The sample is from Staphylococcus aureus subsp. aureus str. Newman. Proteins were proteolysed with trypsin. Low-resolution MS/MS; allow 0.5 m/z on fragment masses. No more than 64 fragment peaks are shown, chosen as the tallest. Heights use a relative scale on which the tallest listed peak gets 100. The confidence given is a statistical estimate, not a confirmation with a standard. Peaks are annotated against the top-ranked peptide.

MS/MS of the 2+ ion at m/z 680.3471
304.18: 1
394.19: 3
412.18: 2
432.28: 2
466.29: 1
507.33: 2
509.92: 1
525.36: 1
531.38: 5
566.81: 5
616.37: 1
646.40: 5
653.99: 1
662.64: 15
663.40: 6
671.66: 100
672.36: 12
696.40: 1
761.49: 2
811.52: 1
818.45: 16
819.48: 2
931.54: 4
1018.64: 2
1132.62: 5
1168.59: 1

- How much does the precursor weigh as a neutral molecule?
  1358.680 Da, i.e. (m/z − 1.00728) × 2.

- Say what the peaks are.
  304.18 y2, 432.28 y3, 525.36 b5-NH3, 531.38 y4, 566.81 y10++, 646.40 y5, 671.66 precursor-H2O++, 696.40 b7-H2O, 818.45 y7, 819.48 y7 isotope, 931.54 y8, 1018.64 y9, 1132.62 y10, 1168.59 b11-NH3

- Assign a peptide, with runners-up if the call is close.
  1) QVNSLGDDVKER 99%